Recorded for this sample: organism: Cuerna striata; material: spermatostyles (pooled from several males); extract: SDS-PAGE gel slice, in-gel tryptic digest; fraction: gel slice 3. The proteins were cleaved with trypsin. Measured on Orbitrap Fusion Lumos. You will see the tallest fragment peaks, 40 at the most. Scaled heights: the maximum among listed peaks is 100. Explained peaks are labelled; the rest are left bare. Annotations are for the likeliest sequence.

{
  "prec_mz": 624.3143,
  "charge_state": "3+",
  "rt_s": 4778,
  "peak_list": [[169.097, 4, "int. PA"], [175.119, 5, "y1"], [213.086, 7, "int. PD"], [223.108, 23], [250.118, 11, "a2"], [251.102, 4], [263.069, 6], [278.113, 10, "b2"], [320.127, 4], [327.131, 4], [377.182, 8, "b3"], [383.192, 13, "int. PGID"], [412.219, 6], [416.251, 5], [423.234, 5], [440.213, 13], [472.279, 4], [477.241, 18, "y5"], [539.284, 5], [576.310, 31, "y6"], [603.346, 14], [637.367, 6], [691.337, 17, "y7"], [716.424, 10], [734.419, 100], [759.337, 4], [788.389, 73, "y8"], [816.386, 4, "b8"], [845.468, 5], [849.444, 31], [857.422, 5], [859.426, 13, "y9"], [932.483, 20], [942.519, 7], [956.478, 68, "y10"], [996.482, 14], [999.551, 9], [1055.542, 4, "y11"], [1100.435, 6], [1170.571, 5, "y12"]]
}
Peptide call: NYVGPGIDVPAPDVGTSGR
Confidence: very strong
Alternatives: -
Precursor mass error: -0.5 ppm
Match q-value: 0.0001
Likely co-fragmented peptide: SYM[Oxidation]DPTLTFR, 2+, precursor 623.79. Ions: 251.10 (b2), 423.23 (y3), 637.37 (y5), 734.42 (y6), 849.44 (y7), 996.48 (y8)